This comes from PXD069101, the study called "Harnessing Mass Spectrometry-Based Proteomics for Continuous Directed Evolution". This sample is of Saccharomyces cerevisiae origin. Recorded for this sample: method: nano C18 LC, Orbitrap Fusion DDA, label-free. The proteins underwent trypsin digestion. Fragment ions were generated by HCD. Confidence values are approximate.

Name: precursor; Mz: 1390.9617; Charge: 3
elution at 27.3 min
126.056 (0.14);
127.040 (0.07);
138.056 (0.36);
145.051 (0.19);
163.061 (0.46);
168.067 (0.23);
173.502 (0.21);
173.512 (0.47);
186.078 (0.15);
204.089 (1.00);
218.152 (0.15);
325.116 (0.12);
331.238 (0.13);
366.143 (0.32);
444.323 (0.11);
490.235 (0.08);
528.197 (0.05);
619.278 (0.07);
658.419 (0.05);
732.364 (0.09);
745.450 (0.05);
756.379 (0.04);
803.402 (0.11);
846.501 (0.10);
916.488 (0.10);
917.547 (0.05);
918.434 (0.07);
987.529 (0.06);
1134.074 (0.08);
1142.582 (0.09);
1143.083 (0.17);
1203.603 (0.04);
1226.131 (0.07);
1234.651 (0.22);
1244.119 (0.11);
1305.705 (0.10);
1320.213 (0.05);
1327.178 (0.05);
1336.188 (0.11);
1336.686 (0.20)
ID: LAPTYQELADTYANATSDVLIAK, glycosylated (about 1703 Da of glycan, composition uncertain) (strong, 90%)
Matched peaks:
126.056 (0.14) n/a;
127.040 (0.07) n/a;
138.056 (0.36) HexNAc fragment oxonium;
145.051 (0.19) n/a;
163.061 (0.46) n/a;
168.067 (0.23) HexNAc-2H2O oxonium;
173.502 (0.21) n/a;
173.512 (0.47) n/a;
186.078 (0.15) HexNAc-H2O oxonium;
204.089 (1.00) HexNAc oxonium;
218.152 (0.15) y2;
325.116 (0.12) n/a;
331.238 (0.13) y3;
366.143 (0.32) HexHexNAc oxonium;
444.323 (0.11) y4;
490.235 (0.08) PTYQ internal;
528.197 (0.05) Hex2HexNAc oxonium;
619.278 (0.07) PTYQE internal;
658.419 (0.05) y6;
732.364 (0.09) PTYQEL internal;
745.450 (0.05) y7;
756.379 (0.04) n/a;
803.402 (0.11) b7;
846.501 (0.10) y8;
916.488 (0.10) b8;
917.547 (0.05) y9;
918.434 (0.07) n/a;
987.529 (0.06) b9;
1134.074 (0.08) y21-NH3^2+;
1142.582 (0.09) y21^2+;
1143.083 (0.17) y21^2+ isotope;
1203.603 (0.04) b11;
1226.131 (0.07) n/a;
1234.651 (0.22) Y0^2+;
1244.119 (0.11) n/a;
1305.705 (0.10) n/a;
1320.213 (0.05) n/a;
1327.178 (0.05) n/a;
1336.188 (0.11) Y1^2+;
1336.686 (0.20) Y1^2+ isotope